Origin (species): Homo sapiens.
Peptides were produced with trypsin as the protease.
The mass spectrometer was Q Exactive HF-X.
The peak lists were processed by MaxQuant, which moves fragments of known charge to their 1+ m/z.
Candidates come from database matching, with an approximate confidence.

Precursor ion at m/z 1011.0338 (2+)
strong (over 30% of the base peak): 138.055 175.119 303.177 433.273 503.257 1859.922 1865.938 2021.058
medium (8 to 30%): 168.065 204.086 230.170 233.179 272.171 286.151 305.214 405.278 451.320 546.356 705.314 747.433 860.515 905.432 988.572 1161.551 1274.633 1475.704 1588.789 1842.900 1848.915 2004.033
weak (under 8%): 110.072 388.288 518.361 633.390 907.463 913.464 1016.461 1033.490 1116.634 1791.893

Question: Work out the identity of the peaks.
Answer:
mz,ion
175.119,y1 +R
303.177,y2 +Q
503.257,y4 +AE
705.314,y6 +SD
905.432,y8 +SI
1033.490,y9 +Q
1161.551,y10 +Q
1274.633,y11 +L
1475.704,y13 +SN
1588.789,y14 +I
433.273,b1 +[+304.2071]-Q
546.356,b2 +I
633.390,b3 +S
747.433,b4 +N
860.515,b5 +L
988.572,b6 +Q
1116.634,b7 +Q
286.151,y2-NH3
1016.461,y9-NH3
405.278,a1
518.361,a2
2021.058,precursor
305.214,tag ion

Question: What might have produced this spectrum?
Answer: [+304.2071]-QISNLQQSISDAEQR
Confidence in the match: confident

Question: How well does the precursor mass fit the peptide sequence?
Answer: The error is +1.0 ppm relative to the theoretical m/z of 1011.0328.

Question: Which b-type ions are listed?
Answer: b1, b2, b3, b4, b5, b6 and b7.